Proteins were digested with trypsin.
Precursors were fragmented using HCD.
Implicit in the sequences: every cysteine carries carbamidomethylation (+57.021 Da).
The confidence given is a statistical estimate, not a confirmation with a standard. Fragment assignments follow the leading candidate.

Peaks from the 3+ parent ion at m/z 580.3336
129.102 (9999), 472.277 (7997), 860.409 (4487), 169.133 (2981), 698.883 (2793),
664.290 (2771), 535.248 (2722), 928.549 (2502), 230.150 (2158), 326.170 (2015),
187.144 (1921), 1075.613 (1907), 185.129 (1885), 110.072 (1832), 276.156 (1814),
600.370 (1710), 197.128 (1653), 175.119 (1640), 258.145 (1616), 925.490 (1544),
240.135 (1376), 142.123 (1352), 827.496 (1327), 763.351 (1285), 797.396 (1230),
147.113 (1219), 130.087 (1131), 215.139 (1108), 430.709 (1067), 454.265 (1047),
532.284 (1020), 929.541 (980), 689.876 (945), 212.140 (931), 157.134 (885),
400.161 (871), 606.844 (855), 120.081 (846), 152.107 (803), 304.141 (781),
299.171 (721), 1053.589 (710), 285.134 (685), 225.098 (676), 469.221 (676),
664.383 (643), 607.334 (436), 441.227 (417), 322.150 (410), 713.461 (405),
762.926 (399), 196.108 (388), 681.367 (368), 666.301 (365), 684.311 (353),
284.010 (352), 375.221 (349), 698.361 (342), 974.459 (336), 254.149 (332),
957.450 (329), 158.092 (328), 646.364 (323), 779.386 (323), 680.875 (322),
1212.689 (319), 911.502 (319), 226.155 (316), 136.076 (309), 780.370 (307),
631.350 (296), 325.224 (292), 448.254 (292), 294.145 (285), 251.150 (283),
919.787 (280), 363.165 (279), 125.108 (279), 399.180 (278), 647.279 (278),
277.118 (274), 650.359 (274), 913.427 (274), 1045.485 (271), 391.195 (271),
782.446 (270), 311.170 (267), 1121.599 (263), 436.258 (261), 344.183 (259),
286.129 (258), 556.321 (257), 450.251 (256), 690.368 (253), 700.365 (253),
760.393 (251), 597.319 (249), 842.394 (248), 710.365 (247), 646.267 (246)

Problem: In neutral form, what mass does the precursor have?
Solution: 1737.979 Da [(m/z − 1.00728) × 3].

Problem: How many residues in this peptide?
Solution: Residue count: 15.

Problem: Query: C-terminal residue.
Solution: K (lysine).

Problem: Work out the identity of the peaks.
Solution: 147.113 (y1 +K), 276.156 (y2 +E), 375.221 (y3 +V), 472.277 (y4 +P), 600.370 (y5 +K), 713.461 (y6 +I), 827.496 (y7 +N), 928.549 (y8 +T), 1075.613 (y9 +F), 1212.689 (y10 +H), 606.844 (y10++), 650.359 (y11++ +S), 698.883 (y12++ +P), 762.926 (y13++ +K), 215.139 (b2 +LT), 664.383 (b6), 129.102 (y1-H2O), 130.087 (y1-NH3), 258.145 (y2-H2O), 454.265 (y4-H2O), 911.502 (y8-NH3), 689.876 (y12-H2O++), 690.368 (y12-NH3++), 197.128 (b2-H2O), 325.224 (b3-H2O), 646.364 (b6-H2O), 1121.599 (b10-H2O), 187.144 (a2), 304.141 (PSH-H2O internal), 322.150 (PSH internal), 326.170 (PVE internal), 363.165 (FTN internal), 469.221 (PSHF internal), 684.311 (PSHFTN internal), 110.072 (imm(H)), 120.081 (imm(F))

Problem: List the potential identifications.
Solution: LTKPSHFTNIKPVEK - near certain, 99%

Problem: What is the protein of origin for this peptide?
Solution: Zinc finger E-box-binding homeobox 2 (ZEB2, O60315), residues 760 to 774.